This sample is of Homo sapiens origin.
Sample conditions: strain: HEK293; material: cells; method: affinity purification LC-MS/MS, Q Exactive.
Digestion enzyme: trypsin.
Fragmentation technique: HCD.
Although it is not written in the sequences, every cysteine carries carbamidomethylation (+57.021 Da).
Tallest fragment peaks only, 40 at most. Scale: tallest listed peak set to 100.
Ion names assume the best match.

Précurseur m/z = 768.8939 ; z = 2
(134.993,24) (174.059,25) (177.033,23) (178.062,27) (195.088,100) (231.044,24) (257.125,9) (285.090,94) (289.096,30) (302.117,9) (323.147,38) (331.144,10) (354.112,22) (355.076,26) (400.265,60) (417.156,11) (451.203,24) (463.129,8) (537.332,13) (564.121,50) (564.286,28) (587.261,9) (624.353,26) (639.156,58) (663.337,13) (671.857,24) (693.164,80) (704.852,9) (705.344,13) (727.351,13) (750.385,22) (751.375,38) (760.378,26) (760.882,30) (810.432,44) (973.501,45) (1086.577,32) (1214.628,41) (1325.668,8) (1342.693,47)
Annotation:
400.265 y3 +PRK
537.332 y4 +H
624.353 y5 +S
810.432 y6 +W
973.501 y7 +Y
1086.577 y8 +L
1214.628 y9 +Q
1342.693 y10 +Q
671.857 y10++
195.088 b2 +GH
323.147 b3 +Q
451.203 b4 +Q
564.286 b5 +L
727.351 b6 +Y
1325.668 y10-NH3
663.337 y10-NH3++
760.378 prec-NH3++
257.125 internal-QQ
760.882 prec-NH3++ M+1
Best hit: GHQQLYWSHPRK
Assignment confidence: near certain
Formula: C70H101N23O17; Matched intensity: 50%; Protein's organism: Homo sapiens; Order not fixed by the main ion series: G1-H2, P10-K12